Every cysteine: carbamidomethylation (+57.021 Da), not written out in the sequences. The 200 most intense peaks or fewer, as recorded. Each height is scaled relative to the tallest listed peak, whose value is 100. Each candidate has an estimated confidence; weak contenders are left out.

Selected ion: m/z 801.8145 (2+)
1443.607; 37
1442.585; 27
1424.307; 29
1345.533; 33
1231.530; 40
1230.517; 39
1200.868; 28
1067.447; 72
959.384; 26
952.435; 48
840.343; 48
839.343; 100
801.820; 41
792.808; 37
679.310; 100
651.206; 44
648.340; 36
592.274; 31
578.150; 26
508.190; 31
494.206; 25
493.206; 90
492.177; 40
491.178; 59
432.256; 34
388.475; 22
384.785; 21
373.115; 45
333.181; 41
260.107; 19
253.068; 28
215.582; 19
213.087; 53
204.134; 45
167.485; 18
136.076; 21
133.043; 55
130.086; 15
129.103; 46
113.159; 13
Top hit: CPDYDLCSVCEGK 99%
PTMs: only the fixed ones | Molecular formula: C64H99N17O25S3 | Monoisotopic mass: 1601.6160 Da | Bond coverage: 11 of 12 | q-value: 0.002 | Stretches of unproven order: G12-K13
Interpreted peaks:
m/z 129.103: y1-H2O
m/z 130.086: y1-NH3
m/z 133.043: a1
m/z 136.076: Y immonium
m/z 204.134: y2
m/z 213.087: int. PD
m/z 260.107: int. VC
m/z 333.181: y3
m/z 373.115: b3
m/z 491.178: int. PDYD
m/z 492.177: int. PDYD 13C
m/z 493.206: y4
m/z 494.206: y4 13C
m/z 592.274: y5
m/z 651.206: b5
m/z 679.310: y6
m/z 792.808: precursor-H2O 2+
m/z 839.343: y7
m/z 840.343: y7 13C
m/z 952.435: y8
m/z 1067.447: y9
m/z 1230.517: y10
m/z 1231.530: y10 13C
m/z 1345.533: y11
m/z 1442.585: y12

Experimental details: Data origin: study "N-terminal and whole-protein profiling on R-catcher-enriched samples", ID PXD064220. The sample was taken from Homo sapiens. Enzyme: trypsin. Data were collected with HCD fragmentation on Q Exactive.